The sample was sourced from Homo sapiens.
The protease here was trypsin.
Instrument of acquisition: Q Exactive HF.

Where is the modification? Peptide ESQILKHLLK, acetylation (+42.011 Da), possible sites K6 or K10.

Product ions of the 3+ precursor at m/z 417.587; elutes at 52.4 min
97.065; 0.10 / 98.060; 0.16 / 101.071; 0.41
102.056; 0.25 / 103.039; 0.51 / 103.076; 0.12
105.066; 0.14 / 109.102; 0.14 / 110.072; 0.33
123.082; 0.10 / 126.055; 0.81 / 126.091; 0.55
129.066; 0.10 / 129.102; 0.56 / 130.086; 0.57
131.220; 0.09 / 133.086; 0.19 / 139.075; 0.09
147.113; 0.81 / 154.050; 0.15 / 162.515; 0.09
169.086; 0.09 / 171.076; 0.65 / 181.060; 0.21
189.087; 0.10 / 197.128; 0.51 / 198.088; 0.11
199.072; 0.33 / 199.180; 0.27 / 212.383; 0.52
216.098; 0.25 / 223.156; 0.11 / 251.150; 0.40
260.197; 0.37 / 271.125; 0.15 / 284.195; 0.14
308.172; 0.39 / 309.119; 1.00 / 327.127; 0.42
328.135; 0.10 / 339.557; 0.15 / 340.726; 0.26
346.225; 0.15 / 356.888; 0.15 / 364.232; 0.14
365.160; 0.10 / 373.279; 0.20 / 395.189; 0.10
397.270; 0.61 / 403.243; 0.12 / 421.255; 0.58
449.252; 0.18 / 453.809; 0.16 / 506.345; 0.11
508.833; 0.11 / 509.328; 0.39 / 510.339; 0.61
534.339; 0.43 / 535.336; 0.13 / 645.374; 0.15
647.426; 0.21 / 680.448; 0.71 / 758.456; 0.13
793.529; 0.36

The observation of y1 at 147.113, y2 at 260.197 and y4 at 510.339 is consistent with K6 and inconsistent with K10. K6 bears the modification, and the peptide is ESQILK(+42.01)HLLK.

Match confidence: 99%
Ions assigned: y1 147.113 | y2 260.197 | y3 373.279 | y4 510.339 | y5 680.448 | y5(2+) 340.726 | y6 793.529 | y6(2+) 397.270 | y7(2+) 453.809 | y1-H2O 129.102 | y1-NH3 130.086 | y8-NH3(2+) 509.328 | b2-H2O 199.072 | b3-H2O 327.127 | a1 102.056 | a2 189.087 | internal HLL 364.232 | internal LK(+42.01)H 421.255 | internal ILK(+42.01)H 534.339 | imm(Q) 101.071 | imm(H) 110.072 | imm(K(ac)-NH3) 126.091